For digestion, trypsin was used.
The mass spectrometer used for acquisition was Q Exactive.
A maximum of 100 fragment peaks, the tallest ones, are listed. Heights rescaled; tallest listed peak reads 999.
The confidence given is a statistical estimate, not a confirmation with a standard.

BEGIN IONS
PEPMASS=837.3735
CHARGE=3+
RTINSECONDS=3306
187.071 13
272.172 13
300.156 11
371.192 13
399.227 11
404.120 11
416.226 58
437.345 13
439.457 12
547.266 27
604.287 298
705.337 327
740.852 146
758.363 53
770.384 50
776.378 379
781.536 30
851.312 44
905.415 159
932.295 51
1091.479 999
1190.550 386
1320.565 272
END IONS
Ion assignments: GE internal 187.071, y2 272.172, GLE internal 300.156, GLEA internal 371.192, b4 399.227, y4 416.226, y5 547.266, y6 604.287, y7 705.337, y8-H2O 758.363, b7 770.384, y8 776.378, y9 905.415, y11 1091.479, y12 1190.550, b11 1320.565
Peptide call: VGLEAWNFC(cam)NEVGEEATGMGSPR, almost certain
Modified residues: carbamidomethylation on C9 | Elemental formula: C106H160N30O37S2 | Observed mass: 2509.099 Da